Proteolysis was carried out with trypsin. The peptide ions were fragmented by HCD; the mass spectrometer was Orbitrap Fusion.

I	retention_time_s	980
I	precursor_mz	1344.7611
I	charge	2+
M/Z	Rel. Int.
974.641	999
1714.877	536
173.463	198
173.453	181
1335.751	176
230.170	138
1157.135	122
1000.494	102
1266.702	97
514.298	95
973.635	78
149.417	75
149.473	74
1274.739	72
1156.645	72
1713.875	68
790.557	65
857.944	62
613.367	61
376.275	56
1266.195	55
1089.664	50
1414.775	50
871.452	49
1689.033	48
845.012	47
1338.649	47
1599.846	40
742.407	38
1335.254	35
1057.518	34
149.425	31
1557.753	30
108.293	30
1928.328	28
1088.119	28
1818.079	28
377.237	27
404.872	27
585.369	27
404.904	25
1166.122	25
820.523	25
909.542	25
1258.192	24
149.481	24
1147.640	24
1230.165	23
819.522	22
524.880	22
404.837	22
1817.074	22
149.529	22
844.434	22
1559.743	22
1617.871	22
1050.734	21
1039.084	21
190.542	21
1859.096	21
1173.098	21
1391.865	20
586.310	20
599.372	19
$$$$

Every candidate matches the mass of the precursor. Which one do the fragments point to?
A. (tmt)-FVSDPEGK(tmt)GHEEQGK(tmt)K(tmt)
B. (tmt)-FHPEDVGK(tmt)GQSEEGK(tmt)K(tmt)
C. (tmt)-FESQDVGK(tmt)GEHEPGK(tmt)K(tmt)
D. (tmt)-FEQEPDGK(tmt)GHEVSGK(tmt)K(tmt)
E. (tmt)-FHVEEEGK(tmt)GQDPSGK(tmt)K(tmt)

(tmt)-FHVEEEGK(tmt)GQDPSGK(tmt)K(tmt), labeled E. Totals of matched b and y ions: 5 for A, 7 for B, 5 for C, 5 for D and 23 for E.

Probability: 0.99
Ion assignments: 376.28 = y1, 790.56 = y3, 974.64 = y5, 1089.66 = y6, 1274.74 = y8, 1689.03 = y10, 845.01 = y10 2+, 1818.08 = y11, 909.54 = y11 2+, 1088.12 = y14 2+, 1156.65 = y15 2+, 377.24 = b1, 514.30 = b2, 613.37 = b3, 742.41 = b4, 871.45 = b5, 1000.49 = b6, 1057.52 = b7, 1414.78 = b8, 1599.85 = b10, 1714.88 = b11, 857.94 = b11 2+, 1157.14 = b15 2+, 1147.64 = y15-H2O 2+, 585.37 = a3, 1335.75 = parent-H2O 2+, 599.37 = internal-PSGK(tmt), 230.17 = whole tag